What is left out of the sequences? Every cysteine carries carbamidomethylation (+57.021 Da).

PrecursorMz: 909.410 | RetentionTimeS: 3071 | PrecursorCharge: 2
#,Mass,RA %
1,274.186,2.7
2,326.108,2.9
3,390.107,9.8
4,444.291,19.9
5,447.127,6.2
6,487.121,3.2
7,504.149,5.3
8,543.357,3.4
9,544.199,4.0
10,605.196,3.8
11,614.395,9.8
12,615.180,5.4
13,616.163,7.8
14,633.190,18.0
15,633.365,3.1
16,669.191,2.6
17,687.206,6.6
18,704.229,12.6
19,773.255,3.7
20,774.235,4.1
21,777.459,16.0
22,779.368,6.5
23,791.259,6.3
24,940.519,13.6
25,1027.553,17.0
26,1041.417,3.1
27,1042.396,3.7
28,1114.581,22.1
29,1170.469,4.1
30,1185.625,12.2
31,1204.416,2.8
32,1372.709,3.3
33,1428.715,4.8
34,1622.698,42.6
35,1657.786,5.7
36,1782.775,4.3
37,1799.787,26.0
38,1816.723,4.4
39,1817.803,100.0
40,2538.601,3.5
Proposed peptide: CNDGGEASSYYAVAVVR [0.99]
Chemical formula: C76H116N22O28S | Calculated monoisotopic mass: 1816.8050 Da | Matched intensity: 74% | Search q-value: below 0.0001 | Protein match: Serotransferrin (LOC113115492, A0A6P6R004) | Position in protein: 410-426 | Stretches of unproven order: N2-D3, A14-V15, V16-R17
Fragment annotation:
274.186: y2
390.107: b3
444.291: y4
447.127: b4
487.121: b5-NH3
504.149: b5
543.357: y5
605.196: a6
614.395: y6
615.180: b6-H2O
616.163: b6-NH3
633.190: b6
687.206: b7-NH3
704.229: b7
773.255: b8-H2O
774.235: b8-NH3
777.459: y7
791.259: b8
940.519: y8
1027.553: y9
1114.581: y10
1185.625: y11
1204.416: b11
1428.715: y14
1657.786: y16
1817.803: precursor

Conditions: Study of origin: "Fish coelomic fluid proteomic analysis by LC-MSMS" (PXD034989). Digestion was done with trypsin. Tandem mass spectra were obtained on timsTOF Pro.